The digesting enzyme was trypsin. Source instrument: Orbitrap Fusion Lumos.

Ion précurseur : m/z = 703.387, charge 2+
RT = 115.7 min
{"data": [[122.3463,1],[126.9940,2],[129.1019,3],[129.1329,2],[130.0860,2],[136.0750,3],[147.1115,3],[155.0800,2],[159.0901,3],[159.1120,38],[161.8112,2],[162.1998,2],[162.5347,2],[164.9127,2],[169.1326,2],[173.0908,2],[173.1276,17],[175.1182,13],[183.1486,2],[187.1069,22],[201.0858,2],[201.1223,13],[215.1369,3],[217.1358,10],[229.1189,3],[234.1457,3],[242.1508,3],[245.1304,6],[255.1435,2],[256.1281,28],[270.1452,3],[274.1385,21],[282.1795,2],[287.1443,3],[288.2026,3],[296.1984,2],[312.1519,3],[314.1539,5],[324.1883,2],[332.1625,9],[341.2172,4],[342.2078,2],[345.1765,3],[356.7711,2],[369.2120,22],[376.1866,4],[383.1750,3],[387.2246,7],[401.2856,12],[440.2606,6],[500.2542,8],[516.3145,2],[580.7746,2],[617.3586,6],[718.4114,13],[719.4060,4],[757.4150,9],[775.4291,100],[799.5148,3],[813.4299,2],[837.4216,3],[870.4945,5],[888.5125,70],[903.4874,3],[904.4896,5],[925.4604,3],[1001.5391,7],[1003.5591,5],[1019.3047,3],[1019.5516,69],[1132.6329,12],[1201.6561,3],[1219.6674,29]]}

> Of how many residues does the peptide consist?
It has 13 residues.

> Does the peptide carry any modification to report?
The answer is no.

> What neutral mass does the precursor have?
The calculation (m/z − 1.00728) × 2 returns 1404.759 Da.

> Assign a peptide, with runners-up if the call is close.
SVSIMLGTTDLLR - 99%

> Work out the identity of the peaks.
159.1120  a2
173.1276  int(SI-CO)
175.1182  y1
187.1069  b2
201.1223  int(SI)
217.1358  int(IM-CO)
229.1189  int(DL)
245.1304  int(IM)
256.1281  b3-H2O
274.1385  b3
288.2026  y2
314.1539  int(SIM-H2O)
332.1625  int(SIM)
369.2120  b4-H2O
387.2246  b4
401.2856  y3
500.2542  b5-H2O
516.3145  y4
617.3586  y5
718.4114  y6
757.4150  y7-H2O
775.4291  y7
870.4945  y8-H2O
888.5125  y8
1001.5391  y9-H2O
1019.5516  y9
1132.6329  y10
1201.6561  y11-H2O
1219.6674  y11

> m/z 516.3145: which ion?
m/z 516.3145 is identified as y4, representing the last 4 residues (DLLR), charge 1+.

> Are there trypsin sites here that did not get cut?
The peptide contains none.